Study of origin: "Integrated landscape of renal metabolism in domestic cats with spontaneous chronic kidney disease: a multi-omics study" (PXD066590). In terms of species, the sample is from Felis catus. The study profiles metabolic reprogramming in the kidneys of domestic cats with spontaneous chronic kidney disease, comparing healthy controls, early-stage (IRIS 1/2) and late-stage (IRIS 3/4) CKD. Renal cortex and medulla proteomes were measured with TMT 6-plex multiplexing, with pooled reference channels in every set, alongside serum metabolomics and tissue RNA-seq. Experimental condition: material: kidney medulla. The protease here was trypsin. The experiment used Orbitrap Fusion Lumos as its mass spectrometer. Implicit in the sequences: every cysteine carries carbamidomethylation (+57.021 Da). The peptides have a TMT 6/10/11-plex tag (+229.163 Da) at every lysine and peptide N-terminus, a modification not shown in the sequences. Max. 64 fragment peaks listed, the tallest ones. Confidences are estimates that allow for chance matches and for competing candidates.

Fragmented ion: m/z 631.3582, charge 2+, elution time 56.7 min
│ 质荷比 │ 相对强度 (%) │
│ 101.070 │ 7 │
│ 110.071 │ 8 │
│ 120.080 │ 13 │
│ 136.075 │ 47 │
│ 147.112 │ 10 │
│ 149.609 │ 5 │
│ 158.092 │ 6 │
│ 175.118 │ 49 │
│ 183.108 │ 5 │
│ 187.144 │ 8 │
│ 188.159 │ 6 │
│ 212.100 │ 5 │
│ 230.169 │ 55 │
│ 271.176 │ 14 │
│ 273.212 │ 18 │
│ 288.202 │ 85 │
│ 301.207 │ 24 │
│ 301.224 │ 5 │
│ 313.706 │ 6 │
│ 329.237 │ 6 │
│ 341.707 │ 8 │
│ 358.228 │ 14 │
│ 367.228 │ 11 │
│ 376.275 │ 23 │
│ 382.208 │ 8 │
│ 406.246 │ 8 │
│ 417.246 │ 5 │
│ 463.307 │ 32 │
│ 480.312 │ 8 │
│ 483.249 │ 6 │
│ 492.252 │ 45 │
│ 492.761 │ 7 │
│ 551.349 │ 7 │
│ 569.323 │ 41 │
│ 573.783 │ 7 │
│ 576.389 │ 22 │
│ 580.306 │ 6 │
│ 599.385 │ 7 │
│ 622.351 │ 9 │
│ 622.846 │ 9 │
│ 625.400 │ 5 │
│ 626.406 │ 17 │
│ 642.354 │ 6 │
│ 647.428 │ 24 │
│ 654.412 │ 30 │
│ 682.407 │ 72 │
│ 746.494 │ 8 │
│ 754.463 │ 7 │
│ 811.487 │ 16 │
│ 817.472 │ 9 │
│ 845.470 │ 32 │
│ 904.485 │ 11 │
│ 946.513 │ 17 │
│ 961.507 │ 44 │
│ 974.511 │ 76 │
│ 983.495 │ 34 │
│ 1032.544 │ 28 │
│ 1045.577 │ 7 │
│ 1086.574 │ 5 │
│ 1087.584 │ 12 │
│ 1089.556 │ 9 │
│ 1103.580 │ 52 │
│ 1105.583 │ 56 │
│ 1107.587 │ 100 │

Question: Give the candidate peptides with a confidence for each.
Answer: AGPNIYELR
Certainty: near certain, 99%
Also possible: none in contention

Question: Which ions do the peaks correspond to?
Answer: Imm-Y at 136.08 | y1-NH3 at 158.09 | y1 at 175.12 | cleaved tag at 230.17 | y2-NH3 at 271.18 | a1 at 273.21 | y2 at 288.20 | b1 at 301.21 | b2 at 358.23 | int(GPNI) at 382.21 | y3 at 417.25 | b4 at 569.32 | y4 at 580.31 | precursor-H2O 2+ at 622.35 | precursor-NH3 2+ at 622.85 | a5 at 654.41 | b5 at 682.41 | a6 at 817.47 | b6 at 845.47 | y7 at 904.49 | a7 at 946.51 | y8 at 961.51 | b7 at 974.51